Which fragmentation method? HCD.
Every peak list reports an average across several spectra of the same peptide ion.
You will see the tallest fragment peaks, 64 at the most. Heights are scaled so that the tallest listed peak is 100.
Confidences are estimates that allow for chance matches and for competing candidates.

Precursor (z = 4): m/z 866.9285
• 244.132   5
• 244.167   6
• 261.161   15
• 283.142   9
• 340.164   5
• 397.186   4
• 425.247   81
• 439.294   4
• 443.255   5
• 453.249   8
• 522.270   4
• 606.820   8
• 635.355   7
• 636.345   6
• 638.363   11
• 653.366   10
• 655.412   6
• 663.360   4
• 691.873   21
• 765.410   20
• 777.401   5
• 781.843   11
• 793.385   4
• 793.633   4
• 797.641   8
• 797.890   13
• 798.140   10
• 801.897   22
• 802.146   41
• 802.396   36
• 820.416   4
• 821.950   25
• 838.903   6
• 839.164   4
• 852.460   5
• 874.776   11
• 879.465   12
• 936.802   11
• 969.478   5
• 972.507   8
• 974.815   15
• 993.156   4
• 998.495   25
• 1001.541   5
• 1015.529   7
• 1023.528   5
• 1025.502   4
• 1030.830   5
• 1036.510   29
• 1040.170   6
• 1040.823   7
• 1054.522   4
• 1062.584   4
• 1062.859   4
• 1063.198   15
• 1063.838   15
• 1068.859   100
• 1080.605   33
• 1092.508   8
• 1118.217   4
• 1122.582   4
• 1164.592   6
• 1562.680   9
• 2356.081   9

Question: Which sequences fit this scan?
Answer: LFPNANWYERETWDLFGITFDGHPNLRR (99%)

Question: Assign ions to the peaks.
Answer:
m/z 1068.859: y26+++
m/z 425.247: y7++
m/z 802.146: y26++++ isotope
m/z 802.396: y26++++ 2nd isotope
m/z 1036.510: y25+++
m/z 821.950: y14++
m/z 998.495: y24+++
m/z 801.897: y26++++
m/z 691.873: y12++
m/z 765.410: y13++
m/z 974.815: y23+++
m/z 261.161: b2
m/z 879.465: y15++
m/z 874.776: y21+++
m/z 936.802: y22+++
m/z 283.142: PNA internal
m/z 972.507: y16++
m/z 606.820: y10++
m/z 777.401: y19+++
m/z 397.186: PNAN internal
m/z 820.416: y20+++
m/z 663.360: y11++